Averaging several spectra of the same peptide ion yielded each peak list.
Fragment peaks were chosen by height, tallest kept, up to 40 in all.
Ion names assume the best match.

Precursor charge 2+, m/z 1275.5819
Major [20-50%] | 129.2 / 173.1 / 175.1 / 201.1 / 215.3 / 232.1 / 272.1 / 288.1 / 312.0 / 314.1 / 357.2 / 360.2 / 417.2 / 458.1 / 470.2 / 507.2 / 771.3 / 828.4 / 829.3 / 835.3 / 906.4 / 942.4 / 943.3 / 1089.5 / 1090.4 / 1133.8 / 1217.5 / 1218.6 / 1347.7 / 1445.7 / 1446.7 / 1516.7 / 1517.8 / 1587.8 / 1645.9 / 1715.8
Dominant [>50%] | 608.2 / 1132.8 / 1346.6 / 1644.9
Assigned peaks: 175.1 [y1 +R], 232.1 [y2 +G], 360.2 [y3 +Q], 507.2 [y4 +F], 608.2 [y5 +T], 771.3 [y6 +Y], 828.4 [y7 +G], 942.4 [y8 +N], 1089.5 [y9 +F], 1217.5 [y10 +Q], 1346.6 [y11 +E], 1445.7 [y12 +V], 1516.7 [y13 +A], 1587.8 [y14 +A], 1644.9 [y15 +G], 1715.8 [y16 +A], 201.1 [b2 +VT], 835.3 [b8], 906.4 [b9 +A], 314.1 [b3-H2O], 173.1 [a2], 943.3 [y8 13C], 1090.4 [y9 13C], 1218.6 [y10 13C], 1347.7 [y11 13C], 1446.7 [y12 13C], 1517.8 [y13 13C], 1645.9 [y15 13C]
Best match: VTMSSAEEAGAAVEQFNGYTFQGR, probability 99%
PTMs: none
Bonds covered: 17 of 23

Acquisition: The sample derives from Zea mays. Ion dissociation was performed by HCD. Expect fragment mass errors of up to 0.5 m/z.